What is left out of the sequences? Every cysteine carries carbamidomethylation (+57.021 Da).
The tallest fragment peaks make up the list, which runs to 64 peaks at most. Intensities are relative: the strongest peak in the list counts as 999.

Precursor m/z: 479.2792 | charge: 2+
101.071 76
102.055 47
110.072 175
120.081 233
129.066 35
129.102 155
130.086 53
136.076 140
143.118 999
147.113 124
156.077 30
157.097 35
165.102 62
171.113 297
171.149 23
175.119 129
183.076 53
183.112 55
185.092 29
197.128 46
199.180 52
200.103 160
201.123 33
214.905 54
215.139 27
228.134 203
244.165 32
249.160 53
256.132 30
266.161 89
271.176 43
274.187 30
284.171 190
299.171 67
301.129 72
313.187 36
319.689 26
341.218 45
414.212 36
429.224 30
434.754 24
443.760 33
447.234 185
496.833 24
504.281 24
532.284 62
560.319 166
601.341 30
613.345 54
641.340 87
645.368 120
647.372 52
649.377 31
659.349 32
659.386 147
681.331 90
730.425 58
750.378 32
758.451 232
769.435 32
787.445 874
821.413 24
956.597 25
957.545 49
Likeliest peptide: AVGAVIYHK, probability 99%
Calculated monoisotopic mass: 956.5444 Da; Precursor mass error: -0.5 ppm; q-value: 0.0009; Source protein: LanC-like protein 2 (LANCL2, Q9NS86); Residues: 156-164; Protein's organism: Homo sapiens; Order taken from the database: none
Labelled peaks:
143.118	a2
787.445	y7
171.113	b2
228.134	b3
284.171	y2
447.234	y3
110.072	H immonium
560.319	y4
129.102	y1-H2O
659.386	y5
136.076	Y immonium
147.113	y1
266.161	y2-H2O
101.071	int GA-CO
301.129	int YH
299.171	b4
730.425	y6
130.086	y1-NH3
957.545	p
341.218	int GAVI
271.176	a4
414.212	int IYH
129.066	int GA
157.097	int VG
443.760	y8++
429.224	y3-H2O

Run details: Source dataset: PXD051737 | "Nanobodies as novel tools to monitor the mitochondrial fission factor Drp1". organism=Homo sapiens. The sample: strain: U2OS; material: cell lysate pull-down (bound fraction); extract: nanotrap immunoprecipitation. Protease: trypsin. Which instrument? Q Exactive HF. Where isotope peaks gave a fragment's charge, it was converted to its singly charged m/z.